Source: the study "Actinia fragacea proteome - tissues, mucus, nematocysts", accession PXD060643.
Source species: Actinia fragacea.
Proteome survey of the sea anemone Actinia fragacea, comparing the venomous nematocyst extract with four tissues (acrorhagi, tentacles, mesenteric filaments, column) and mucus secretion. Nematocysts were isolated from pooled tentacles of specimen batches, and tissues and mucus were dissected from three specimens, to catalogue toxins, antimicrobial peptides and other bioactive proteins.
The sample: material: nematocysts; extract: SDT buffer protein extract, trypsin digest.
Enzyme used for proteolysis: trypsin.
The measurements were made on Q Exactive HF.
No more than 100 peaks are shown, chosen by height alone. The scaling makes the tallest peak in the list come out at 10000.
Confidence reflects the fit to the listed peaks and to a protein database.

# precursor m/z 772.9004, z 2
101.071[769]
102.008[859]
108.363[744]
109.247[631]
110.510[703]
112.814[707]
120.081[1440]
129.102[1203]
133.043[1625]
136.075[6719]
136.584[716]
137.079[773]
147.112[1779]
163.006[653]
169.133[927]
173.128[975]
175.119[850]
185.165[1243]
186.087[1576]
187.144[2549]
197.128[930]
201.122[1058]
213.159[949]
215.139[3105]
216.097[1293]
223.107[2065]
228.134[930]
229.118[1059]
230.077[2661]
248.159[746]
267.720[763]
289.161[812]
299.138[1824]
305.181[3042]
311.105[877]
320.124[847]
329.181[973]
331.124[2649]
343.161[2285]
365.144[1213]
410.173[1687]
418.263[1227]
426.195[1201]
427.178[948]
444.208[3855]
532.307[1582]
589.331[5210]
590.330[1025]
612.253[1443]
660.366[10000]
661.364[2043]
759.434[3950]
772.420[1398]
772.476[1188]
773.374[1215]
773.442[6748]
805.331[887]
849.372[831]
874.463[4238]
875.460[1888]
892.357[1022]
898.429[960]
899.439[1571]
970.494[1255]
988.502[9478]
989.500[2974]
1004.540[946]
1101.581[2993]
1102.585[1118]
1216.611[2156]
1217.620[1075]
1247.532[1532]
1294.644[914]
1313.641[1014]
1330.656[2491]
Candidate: LTNDLNDVAGNLGTK 0.99
Mods: none
Formula: C64H109N19O25
Observed mass: 1543.786 Da
Stretches of unproven order: L1-T2
Identified fragments:
* 147.112 = y1
* 248.159 = y2
* 305.181 = y3
* 418.263 = y4
* 532.307 = y5
* 589.331 = y6
* 660.366 = y7
* 759.434 = y8
* 874.463 = y9
* 988.502 = y10
* 1101.581 = y11
* 1216.611 = y12
* 1330.656 = y13
* 215.139 = b2
* 329.181 = b3
* 444.208 = b4
* 129.102 = y1-H2O
* 970.494 = y10-H2O
* 1313.641 = y13-NH3
* 197.128 = b2-H2O
* 426.195 = b4-H2O
* 427.178 = b4-NH3
* 187.144 = a2
* 201.122 = internal DL-CO
* 216.097 = internal TN
* 228.134 = internal LN
* 229.118 = internal DL
* 230.077 = internal ND
* 331.124 = internal TND
* 343.161 = internal NDL
* 590.330 = y6 iso1
* 661.364 = y7 iso1
* 875.460 = y9 iso1
* 989.500 = y10 iso1
* 1102.585 = y11 iso1
* 1217.620 = y12 iso1